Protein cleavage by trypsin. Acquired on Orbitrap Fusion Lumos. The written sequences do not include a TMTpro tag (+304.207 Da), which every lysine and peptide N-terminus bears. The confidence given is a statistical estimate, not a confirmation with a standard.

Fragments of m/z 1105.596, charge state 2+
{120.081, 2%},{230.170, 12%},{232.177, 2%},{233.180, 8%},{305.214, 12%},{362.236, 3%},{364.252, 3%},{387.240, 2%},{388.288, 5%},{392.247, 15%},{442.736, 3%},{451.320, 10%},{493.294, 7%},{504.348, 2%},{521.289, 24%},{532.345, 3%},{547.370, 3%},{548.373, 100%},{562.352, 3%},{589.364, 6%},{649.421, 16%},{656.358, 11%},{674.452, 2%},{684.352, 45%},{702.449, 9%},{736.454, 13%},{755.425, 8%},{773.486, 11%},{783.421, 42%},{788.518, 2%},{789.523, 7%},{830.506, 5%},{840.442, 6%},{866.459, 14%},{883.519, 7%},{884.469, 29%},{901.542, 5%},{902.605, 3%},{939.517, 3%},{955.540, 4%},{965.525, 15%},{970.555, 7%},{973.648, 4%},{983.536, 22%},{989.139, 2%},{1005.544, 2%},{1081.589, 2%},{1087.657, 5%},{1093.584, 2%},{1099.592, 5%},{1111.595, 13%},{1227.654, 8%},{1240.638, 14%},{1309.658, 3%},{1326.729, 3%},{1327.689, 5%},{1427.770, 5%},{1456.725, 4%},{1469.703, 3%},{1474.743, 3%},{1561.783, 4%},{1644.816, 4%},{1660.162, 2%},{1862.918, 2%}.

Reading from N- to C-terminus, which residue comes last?
K = lysine.

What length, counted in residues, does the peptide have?
Number of residues: 14.

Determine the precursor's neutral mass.
2209.177 Da; that is (m/z − 1.00728) times 2.

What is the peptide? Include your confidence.
SEYVTVQESFSTPK
Estimated confidence: 99%

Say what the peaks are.
451.320	y(1)
548.373	y(2)
649.421	y(3)
736.454	y(4)
883.519	y(5)
970.555	y(6)
1099.592	y(7)
1227.654	y(8)
1326.729	y(9)
1427.770	y(10)
392.247	b(1)
521.289	b(2)
684.352	b(3)
783.421	b(4)
884.469	b(5)
983.536	b(6)
1111.595	b(7)
1240.638	b(8)
1474.743	b(10)
1561.783	b(11)
1081.589	y(7)-H2O
866.459	b(5)-H2O
965.525	b(6)-H2O
1093.584	b(7)-H2O
1309.658	b(9)-H2O
1456.725	b(10)-H2O
1644.816	b(12)-H2O
364.252	a(1)
493.294	a(2)
656.358	a(3)
755.425	a(4)
955.540	a(6)
120.081	immonium F
305.214	tag ion

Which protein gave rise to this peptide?
Platelet endothelial cell adhesion molecule (Pecam1, Q08481), residues 213 to 226.

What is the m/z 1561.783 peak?
The peak at m/z 1561.783 is b(11): the first 11 residues (SEYVTVQESFS), charge 1+.

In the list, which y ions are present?
y1, y2, y3, y4, y5, y6, y7, y8, y9 and y10.

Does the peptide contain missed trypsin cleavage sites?
Missed sites: 0.